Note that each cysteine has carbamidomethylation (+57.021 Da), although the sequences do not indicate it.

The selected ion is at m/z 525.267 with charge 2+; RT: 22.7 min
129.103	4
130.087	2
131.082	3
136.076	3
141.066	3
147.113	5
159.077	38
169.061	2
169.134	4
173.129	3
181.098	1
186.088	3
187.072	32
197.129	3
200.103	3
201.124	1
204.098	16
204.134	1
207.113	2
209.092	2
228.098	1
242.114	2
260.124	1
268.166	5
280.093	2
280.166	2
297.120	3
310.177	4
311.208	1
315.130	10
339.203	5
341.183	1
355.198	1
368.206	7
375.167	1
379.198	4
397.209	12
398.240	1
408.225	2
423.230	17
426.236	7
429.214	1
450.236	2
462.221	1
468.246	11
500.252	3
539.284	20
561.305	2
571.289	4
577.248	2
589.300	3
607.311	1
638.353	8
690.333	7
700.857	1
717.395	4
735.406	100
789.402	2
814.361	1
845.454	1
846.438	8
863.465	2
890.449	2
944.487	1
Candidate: DAQPVAASYK, probability 99%
Molecular formula: C46H72N12O16
Calculated mass: 1048.5189 Da
Bond coverage: 8 of 9
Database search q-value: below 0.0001
Stretches of unproven order: D1-A2
Annotated peaks:
129.103	4 (y_1-H2O+)
130.087	2 (y_1-NH3+)
131.082	3 (unassigned)
136.076	3 (imm Y)
141.066	3 (unassigned)
147.113	5 (y_1+)
159.077	38 (a_2+)
169.061	2 (b_2-H2O+)
169.134	4 (int(PV-CO))
173.129	3 (unassigned)
181.098	1 (unassigned)
186.088	3 (unassigned)
187.072	32 (b_2+)
197.129	3 (int(PV))
200.103	3 (int(AQ))
201.124	1 (unassigned)
204.098	16 (unassigned)
204.134	1 (unassigned)
207.113	2 (unassigned)
209.092	2 (unassigned)
228.098	1 (unassigned)
242.114	2 (unassigned)
260.124	1 (unassigned)
268.166	5 (int(PVA))
280.093	2 (unassigned)
280.166	2 (unassigned)
297.120	3 (b_3-H2O+)
310.177	4 (y_2+)
311.208	1 (unassigned)
315.130	10 (b_3+)
339.203	5 (int(PVAA))
341.183	1 (unassigned)
355.198	1 (unassigned)
368.206	7 (y_7++)
375.167	1 (unassigned)
379.198	4 (y_3-H2O+)
397.209	12 (y_3+)
398.240	1 (unassigned)
408.225	2 (unassigned)
423.230	17 (y_8-H2O++)
426.236	7 (int(PVAAS))
429.214	1 (unassigned)
450.236	2 (y_4-H2O+)
462.221	1 (unassigned)
468.246	11 (y_4+)
500.252	3 (unassigned)
539.284	20 (y_5+)
561.305	2 (unassigned)
571.289	4 (unassigned)
577.248	2 (unassigned)
589.300	3 (int(PVAASY))
607.311	1 (unassigned)
638.353	8 (y_6+)
690.333	7 (unassigned)
700.857	1 (unassigned)
717.395	4 (y_7-H2O+)
735.406	100 (y_7+)
789.402	2 (unassigned)
814.361	1 (unassigned)
845.454	1 (y_8-H2O+)
846.438	8 (y_8-NH3+)
863.465	2 (y_8+)
890.449	2 (unassigned)
944.487	1 (unassigned)

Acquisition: The study covers Sulfurospirillum multivorans and Sulfurospirillum cavolei NBRC 109482. Conditions of this sample: material: cells; extract: crude extract, short SDS gel cleanup. The protein sample was treated with trypsin for digestion. Note that the data were acquired on Orbitrap Fusion with HCD fragmentation.